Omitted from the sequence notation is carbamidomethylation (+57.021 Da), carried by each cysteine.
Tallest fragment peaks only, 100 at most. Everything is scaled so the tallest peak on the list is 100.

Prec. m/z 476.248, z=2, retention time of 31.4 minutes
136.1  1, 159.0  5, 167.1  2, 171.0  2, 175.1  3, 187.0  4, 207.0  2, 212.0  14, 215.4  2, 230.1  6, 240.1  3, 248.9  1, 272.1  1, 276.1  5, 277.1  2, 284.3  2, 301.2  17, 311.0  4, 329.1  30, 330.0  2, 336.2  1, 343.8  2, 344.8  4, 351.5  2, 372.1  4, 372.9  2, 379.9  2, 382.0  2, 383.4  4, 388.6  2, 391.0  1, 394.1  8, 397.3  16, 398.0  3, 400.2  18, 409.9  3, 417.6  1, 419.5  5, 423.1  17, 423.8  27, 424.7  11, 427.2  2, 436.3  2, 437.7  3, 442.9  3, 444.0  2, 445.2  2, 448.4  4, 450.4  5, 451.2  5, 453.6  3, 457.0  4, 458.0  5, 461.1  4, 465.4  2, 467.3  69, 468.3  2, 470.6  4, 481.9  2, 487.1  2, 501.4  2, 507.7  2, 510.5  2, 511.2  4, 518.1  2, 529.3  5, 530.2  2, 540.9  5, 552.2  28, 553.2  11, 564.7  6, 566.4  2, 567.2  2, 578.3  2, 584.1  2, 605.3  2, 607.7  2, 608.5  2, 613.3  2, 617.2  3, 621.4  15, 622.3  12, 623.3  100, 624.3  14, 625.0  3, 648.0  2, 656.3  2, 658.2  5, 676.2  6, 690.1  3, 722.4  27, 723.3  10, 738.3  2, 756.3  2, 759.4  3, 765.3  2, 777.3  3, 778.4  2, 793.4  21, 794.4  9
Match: ASAVAEFTR
Probability: 99%
Modified residues: none | Molecular formula: C41H66N12O14 | Calculated monoisotopic mass: 950.4821 Da | Intensity explained: 65% | Cleavages seen: 7 of 8
Peak identities: {"b2": 159.0, "y1": 175.1, "b3-H2O": 212.0, "b3": 230.1, "y2": 276.1, "a4": 301.2, "b4": 329.1, "a5": 372.1, "y7++": 397.3, "b5": 400.2, "y3": 423.1, "precursor-H2O++": 467.3, "b6-H2O": 511.2, "b6": 529.3, "b6 iso1": 530.2, "y4": 552.2, "y4 iso1": 553.2, "y5-H2O": 605.3, "y5": 623.3, "y5 iso1": 624.3, "b7-H2O": 658.2, "b7": 676.2, "y6": 722.4, "y6 iso1": 723.3, "b8-H2O": 759.4, "b8": 777.3, "y7": 793.4, "y7 iso1": 794.4}

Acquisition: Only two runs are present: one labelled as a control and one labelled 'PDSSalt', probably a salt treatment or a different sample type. Protease: trypsin. Fragmentation used: CID. The fragment scans are low resolution (about ±0.5 m/z).